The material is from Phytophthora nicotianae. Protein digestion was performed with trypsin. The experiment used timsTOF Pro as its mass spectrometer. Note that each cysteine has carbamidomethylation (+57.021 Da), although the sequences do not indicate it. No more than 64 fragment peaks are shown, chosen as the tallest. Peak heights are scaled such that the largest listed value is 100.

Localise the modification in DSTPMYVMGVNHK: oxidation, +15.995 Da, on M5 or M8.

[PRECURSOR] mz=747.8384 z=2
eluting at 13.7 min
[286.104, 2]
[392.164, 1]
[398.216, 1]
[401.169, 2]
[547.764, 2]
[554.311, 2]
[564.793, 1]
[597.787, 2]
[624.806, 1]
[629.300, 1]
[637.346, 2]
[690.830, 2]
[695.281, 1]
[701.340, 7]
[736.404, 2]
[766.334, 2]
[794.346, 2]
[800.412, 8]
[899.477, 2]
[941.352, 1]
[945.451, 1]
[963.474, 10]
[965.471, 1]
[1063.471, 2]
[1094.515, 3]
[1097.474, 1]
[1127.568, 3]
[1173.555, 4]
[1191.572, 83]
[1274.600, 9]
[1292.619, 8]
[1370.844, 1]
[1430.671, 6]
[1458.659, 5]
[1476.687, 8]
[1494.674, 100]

The fragment evidence, y6 at 701.340, y7 at 800.412 and y8 at 963.474, agrees with M8 but not with M5. The modification resides on M8; written in full, DSTPMYVM[Oxidation]GVNHK.

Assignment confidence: 99%
Peak labels:
b3-H2O: 286.104
int(PMY): 392.164
y3: 398.216
b4: 401.169
y9(2+): 547.764
y5: 554.311
y6-CH4SO: 637.346
b6: 695.281
y6: 701.340
b7: 794.346
y7: 800.412
y8-CH4SO: 899.477
y8: 963.474
y9: 1094.515
b10: 1097.474
y10-CH4SO: 1127.568
y10: 1191.572
y11-H2O: 1274.600
y11: 1292.619
precursor: 1494.674